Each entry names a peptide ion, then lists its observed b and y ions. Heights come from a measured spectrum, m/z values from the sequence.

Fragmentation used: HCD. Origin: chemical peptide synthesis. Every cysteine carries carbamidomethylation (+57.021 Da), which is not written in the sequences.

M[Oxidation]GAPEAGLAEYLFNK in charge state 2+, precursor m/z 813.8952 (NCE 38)
147.11; 0.05 y1
205.06; 1.00 b2
261.16; 0.18 y2
276.10; 0.49 b3
408.22; 0.16 y3
521.31; 0.08 y4
684.37; 0.08 y5
813.41; 0.05 y6
884.45; 0.04 y7
1054.56; 0.03 y9
1125.59; 0.03 y10
1351.69; 0.03 y12

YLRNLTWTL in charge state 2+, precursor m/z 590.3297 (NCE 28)
132.10; 0.17 y1
233.15; 0.79 y2
277.15; 0.02 b2
381.22; 0.04 b6(2+)
419.23; 0.07 y3
433.26; 0.04 b3
474.26; 0.10 b7(2+)
520.28; 0.02 y4
524.78; 0.09 b8(2+)
547.30; 0.04 b4
660.38; 0.21 b5
761.43; 0.72 b6
903.50; 0.20 y7
947.51; 1.00 b7
1016.59; 0.02 y8
1048.56; 0.24 b8

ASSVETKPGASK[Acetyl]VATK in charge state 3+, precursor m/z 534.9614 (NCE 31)
147.11; 0.05 y1
159.08; 0.17 b2
246.11; 0.02 b3
248.16; 0.04 y2
319.20; 0.05 y3
418.27; 0.04 y4
450.76; 0.19 y9(2+)
514.81; 0.15 y10(2+)
565.33; 0.25 y11(2+)
629.85; 0.75 y12(2+)
675.40; 0.04 y6
679.39; 0.35 y13(2+)
722.90; 0.49 y14(2+)
746.44; 0.02 y7
766.42; 0.14 y15(2+)
803.46; 0.07 y8
900.51; 1.00 y9
1028.61; 0.03 y10
1129.66; 0.03 y11

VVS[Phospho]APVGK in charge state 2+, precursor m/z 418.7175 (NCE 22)
147.11; 0.03 y1
199.14; 0.43 b2
204.13; 0.09 y2
303.20; 0.01 y3
366.14; 0.05 b3
369.18; 0.32 y7(2+)
400.26; 0.15 y4
471.29; 0.10 y5
633.30; 0.01 b6
638.29; 1.00 y6
737.36; 0.12 y7

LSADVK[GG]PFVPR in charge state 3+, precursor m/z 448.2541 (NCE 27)
175.12; 0.02 y1
201.12; 0.09 b2
272.17; 0.11 y2
308.18; 0.17 y5(2+)
364.70; 0.02 b6(2+)
371.24; 0.07 y3
387.19; 0.08 b4
429.25; 0.09 y6(2+)
478.79; 0.03 y7(2+)
486.26; 0.07 b5
518.31; 0.11 y4
536.30; 0.01 b9(2+)
571.82; 0.02 y9(2+)
615.36; 1.00 y5
728.39; 0.03 b6
857.50; 0.06 y6
1071.58; 0.01 b9

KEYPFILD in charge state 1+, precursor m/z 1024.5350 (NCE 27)
258.14; 0.04 b2
360.21; 0.05 y3
421.21; 0.21 b3
604.33; 0.95 y5
665.33; 0.25 b5
767.40; 0.40 y6
778.41; 1.00 b6
891.50; 0.84 b7

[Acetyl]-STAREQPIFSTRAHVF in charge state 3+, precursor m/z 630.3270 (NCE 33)
166.09; 0.09 y1
265.15; 0.11 y2
358.17; 0.07 b6(2+)
402.21; 0.02 y3
406.70; 0.09 b7(2+)
409.22; 0.02 y7(2+)
458.24; 0.05 b4
463.24; 0.03 b8(2+)
482.75; 0.03 y8(2+)
587.28; 0.09 b5
587.82; 0.02 y10(2+)
629.35; 0.04 y5
708.87; 0.15 b12(2+)
715.34; 1.00 b6
730.40; 0.17 y6
744.38; 0.27 b13(2+)
812.91; 0.98 b14(2+)
817.43; 0.29 y7
829.94; 0.04 y14(2+)
862.45; 0.04 b15(2+)
880.47; 0.03 y15(2+)
925.47; 0.21 b8
964.50; 0.58 y8
1077.58; 0.04 y9
1174.64; 0.04 y10

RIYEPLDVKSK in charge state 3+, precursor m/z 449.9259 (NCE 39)
147.11; 0.05 y1
231.16; 0.01 y4(2+)
234.14; 0.19 y2
270.19; 0.17 b2
345.21; 0.01 y6(2+)
362.24; 0.17 y3
393.74; 0.01 y7(2+)
433.26; 0.51 b3
461.31; 0.11 y4
562.30; 1.00 b4
576.34; 0.18 y5
659.35; 0.05 b5
689.42; 0.08 y6
772.44; 0.01 b6
786.47; 0.02 y7
887.46; 0.06 b7

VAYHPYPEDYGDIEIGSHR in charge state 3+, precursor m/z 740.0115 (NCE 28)
171.11; 0.10 b2
175.12; 0.21 y1
285.16; 0.09 y5(2+)
312.18; 0.05 y2
399.21; 0.19 y3
406.22; 0.18 y7(2+)
456.23; 0.85 y4
471.24; 0.28 b4
492.25; 0.07 y9(2+)
536.74; 0.23 b9(2+)
569.32; 0.79 y5
573.78; 0.06 y10(2+)
698.36; 1.00 y6
704.30; 0.28 b12(2+)
731.35; 0.44 b6
744.34; 0.58 y13(2+)
811.44; 0.24 y7
825.87; 0.09 y14(2+)
874.40; 0.55 y15(2+)
926.47; 0.26 y8
957.45; 0.08 b8
983.49; 0.44 y9
1072.47; 0.52 b9
1292.56; 0.08 b11
1407.59; 0.57 b12
1520.67; 0.07 b13

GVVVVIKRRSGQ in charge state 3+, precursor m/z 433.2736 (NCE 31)
157.10; 0.10 b2
256.17; 0.08 b3
355.23; 0.02 b4
366.22; 0.03 y6(2+)
422.76; 0.11 y7(2+)
447.23; 0.02 y4
472.29; 0.50 y8(2+)
521.83; 0.77 y9(2+)
571.36; 1.00 y10(2+)

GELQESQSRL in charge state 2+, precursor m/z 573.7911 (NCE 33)
132.10; 0.01 y1
187.07; 0.36 b2
288.20; 0.04 y2
300.16; 0.12 b3
375.24; 0.16 y3
424.22; 0.03 y7(2+)
428.21; 0.02 b4
480.76; 0.02 y8(2+)
503.29; 0.13 y4
557.26; 0.01 b5
590.33; 0.61 y5
719.37; 1.00 y6
847.43; 0.63 y7
960.51; 0.20 y8

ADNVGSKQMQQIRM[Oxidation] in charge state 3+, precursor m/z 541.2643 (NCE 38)
166.05; 1.00 y1
187.07; 0.78 b2
301.11; 0.85 b3
322.15; 0.44 y2
400.18; 0.08 b4
411.70; 0.02 y6(2+)
435.24; 0.38 y3
457.20; 0.03 b5
475.73; 0.03 y7(2+)
539.78; 0.22 y8(2+)
563.30; 0.51 y4
583.29; 0.12 y9(2+)
611.81; 0.56 y10(2+)
661.34; 0.15 y11(2+)
672.33; 0.03 b7
691.36; 0.45 y5
718.36; 0.07 y12(2+)
800.39; 0.06 b8
822.40; 0.58 y6
950.45; 0.46 y7
1222.60; 0.04 y10

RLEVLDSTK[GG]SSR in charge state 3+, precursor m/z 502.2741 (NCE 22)
175.12; 0.07 y1
262.15; 0.15 y2
296.16; 0.22 y4(2+)
306.20; 0.08 b5(2+)
346.69; 0.35 y5(2+)
349.18; 0.67 y3
390.20; 1.00 y6(2+)
399.24; 0.13 b3
407.23; 0.04 b7(2+)
447.72; 0.30 y7(2+)
457.75; 0.03 b8(2+)
498.30; 0.85 b4
504.26; 0.11 y8(2+)
578.82; 0.17 b9(2+)
591.32; 0.57 y4
611.39; 0.43 b5
622.34; 0.11 b10(2+)
665.85; 0.05 b11(2+)
692.37; 0.28 y5
726.41; 0.90 b6
779.40; 0.29 y6
813.45; 0.27 b7
894.43; 0.38 y7
914.49; 0.17 b8